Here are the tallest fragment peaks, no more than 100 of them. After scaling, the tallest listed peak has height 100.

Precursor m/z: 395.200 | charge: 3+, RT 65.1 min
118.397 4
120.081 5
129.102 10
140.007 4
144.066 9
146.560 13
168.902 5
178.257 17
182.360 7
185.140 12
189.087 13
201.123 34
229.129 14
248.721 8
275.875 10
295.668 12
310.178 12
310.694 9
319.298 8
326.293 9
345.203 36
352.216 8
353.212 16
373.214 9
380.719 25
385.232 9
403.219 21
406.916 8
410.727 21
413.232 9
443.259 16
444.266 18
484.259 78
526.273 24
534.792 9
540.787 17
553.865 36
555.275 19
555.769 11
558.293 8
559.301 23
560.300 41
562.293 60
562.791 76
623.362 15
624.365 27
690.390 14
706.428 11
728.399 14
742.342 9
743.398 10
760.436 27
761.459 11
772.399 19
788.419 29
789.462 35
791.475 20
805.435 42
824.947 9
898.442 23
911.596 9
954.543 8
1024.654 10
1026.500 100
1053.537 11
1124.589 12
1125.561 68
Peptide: DTFDVFRQR, probability 99%
Mods: none; Formula: C52H78N16O16; Intensity explained: 31%; Residues whose order the peaks leave open: D1-T2
Fragment ions: 120.081 is imm F, 189.087 is a2, 295.668 is z4^2, 345.203 is z5^2, 353.212 is y5^2, 410.727 is y6^2, 443.259 is z3, 444.266 is z3+H, 484.259 is y7^2, 526.273 is y8-NH3^2, 742.342 is c6, 805.435 is z6+H, 898.442 is c7, 1026.500 is c8

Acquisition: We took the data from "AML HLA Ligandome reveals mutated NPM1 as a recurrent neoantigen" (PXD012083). Source species: Homo sapiens. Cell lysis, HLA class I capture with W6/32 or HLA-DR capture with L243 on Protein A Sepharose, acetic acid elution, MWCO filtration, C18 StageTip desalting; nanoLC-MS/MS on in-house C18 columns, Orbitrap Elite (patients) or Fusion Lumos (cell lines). Experimental condition: clinical group: acute myeloid leukemia; extract: HLA-bound peptides (immunoprecipitation). The workflow contained no protease digestion step. The fragmentation method was EThcD.